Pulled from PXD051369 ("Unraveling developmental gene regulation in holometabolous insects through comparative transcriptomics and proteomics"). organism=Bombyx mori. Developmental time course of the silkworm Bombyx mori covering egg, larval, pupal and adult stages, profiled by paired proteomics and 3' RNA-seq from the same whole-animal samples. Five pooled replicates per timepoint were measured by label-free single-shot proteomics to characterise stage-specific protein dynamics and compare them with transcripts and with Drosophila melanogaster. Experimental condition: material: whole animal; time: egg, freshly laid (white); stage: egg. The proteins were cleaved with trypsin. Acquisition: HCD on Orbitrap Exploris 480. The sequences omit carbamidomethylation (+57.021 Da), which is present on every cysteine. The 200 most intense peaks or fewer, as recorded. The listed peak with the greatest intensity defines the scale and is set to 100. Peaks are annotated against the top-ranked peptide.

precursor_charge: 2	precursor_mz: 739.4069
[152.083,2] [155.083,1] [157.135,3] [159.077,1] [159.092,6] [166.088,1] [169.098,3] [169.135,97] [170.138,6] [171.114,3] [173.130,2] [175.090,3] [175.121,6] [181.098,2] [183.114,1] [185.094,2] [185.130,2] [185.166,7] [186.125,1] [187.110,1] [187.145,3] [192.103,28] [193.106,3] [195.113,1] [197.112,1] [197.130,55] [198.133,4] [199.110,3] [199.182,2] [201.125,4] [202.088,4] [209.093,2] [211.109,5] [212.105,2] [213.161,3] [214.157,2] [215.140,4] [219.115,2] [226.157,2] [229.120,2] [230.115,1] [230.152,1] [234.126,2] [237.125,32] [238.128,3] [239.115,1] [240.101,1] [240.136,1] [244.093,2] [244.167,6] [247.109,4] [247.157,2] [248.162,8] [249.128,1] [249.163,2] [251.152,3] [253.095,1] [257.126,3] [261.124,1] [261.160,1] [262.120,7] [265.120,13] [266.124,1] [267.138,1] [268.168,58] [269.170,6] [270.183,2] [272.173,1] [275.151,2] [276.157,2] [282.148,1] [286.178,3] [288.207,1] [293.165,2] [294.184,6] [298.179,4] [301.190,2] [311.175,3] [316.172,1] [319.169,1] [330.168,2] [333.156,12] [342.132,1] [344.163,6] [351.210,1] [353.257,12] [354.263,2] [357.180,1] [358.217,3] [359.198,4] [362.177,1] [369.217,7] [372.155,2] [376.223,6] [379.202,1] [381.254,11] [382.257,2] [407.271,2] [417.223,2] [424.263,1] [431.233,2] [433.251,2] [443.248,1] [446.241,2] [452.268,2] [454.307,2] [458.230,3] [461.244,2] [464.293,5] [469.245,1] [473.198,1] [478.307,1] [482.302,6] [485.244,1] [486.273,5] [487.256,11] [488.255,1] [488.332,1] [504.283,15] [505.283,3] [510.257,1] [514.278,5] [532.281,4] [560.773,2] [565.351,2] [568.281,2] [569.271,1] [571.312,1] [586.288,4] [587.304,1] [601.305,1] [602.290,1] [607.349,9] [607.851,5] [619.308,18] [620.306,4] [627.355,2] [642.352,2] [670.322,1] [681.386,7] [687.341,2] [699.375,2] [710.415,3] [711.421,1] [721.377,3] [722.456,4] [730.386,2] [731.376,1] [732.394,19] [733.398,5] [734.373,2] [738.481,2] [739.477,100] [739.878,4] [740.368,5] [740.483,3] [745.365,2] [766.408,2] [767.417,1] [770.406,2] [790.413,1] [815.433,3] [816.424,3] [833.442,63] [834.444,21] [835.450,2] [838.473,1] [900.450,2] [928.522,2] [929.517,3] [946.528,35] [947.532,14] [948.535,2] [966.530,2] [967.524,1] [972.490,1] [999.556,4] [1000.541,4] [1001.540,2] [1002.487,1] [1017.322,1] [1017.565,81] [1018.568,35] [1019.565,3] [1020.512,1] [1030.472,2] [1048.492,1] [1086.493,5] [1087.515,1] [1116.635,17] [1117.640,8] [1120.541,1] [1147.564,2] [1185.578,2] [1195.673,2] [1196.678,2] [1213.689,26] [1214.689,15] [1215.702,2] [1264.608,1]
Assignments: 248.162 (y2); 376.223 (y3); 504.283 (y4); 619.308 (y5); 732.394 (y6); 833.442 (y7); 417.223 (y7++); 946.528 (y8); 1017.565 (y9); 1116.635 (y10); 1213.689 (y11); 607.349 (y11++); 265.120 (b2); 362.177 (b3); 461.244 (b4); 532.281 (b5); 230.152 (y2-H2O); 359.198 (y3-NH3); 486.273 (y4-H2O); 487.256 (y4-NH3); 601.305 (y5-H2O); 815.433 (y7-H2O); 816.424 (y7-NH3); 928.522 (y8-H2O); 999.556 (y9-H2O); 1000.541 (y9-NH3); 1195.673 (y11-H2O); 247.109 (b2-H2O); 344.163 (b3-H2O); 627.355 (b6-H2O); 237.125 (a2); 433.251 (a4); 157.135 (internal AI-CO); 169.135 (internal PV-CO); 171.114 (internal VA); 181.098 (internal TP-H2O); 185.130 (internal AI); 187.145 (internal IT-CO); 197.130 (internal PV); 199.110 (internal TP); 201.125 (internal LD-CO); 212.105 (internal QT-H2O); 215.140 (internal IT); 229.120 (internal LD); 230.115 (internal QT); 244.093 (internal DQ); 257.126 (internal QQ); 268.168 (internal PVA); 286.178 (internal AIT); 298.179 (internal TPV); 330.168 (internal TLD); 357.180 (internal LDQ); 369.217 (internal TPVA); 372.155 (internal DQQ); 381.254 (internal PVAI); 458.230 (internal TLDQ); 482.302 (internal PVAIT); 170.138 (internal PV-CO M+1); 198.133 (internal PV M+1); 238.128 (a2 M+1); 249.163 (y2 M+1); 266.124 (b2 M+1); 269.170 (internal PVA M+1); 382.257 (internal PVAI M+1); 488.255 (y4-NH3 M+1); 505.283 (y4 M+1); 607.851 (y11++ M+1); 620.306 (y5 M+1); 733.398 (y6 M+1); 834.444 (y7 M+1); 835.450 (y7 M+2); 947.532 (y8 M+1); 948.535 (y8 M+2); 1001.540 (y9-NH3 M+1); 1018.568 (y9 M+1); 1019.565 (y9 M+2); 1117.640 (y10 M+1); 1196.678 (y11-H2O M+1); 1214.689 (y11 M+1); 1215.702 (y11 M+2)
Leading candidate: YTPVAITLDQQTK (90%)
Elemental formula: C66H108N16O22; Monoisotopic mass: 1476.7824 Da; Error: +11.4 ppm; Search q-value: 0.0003; Stretches of unproven order: Y1-T2, T12-K13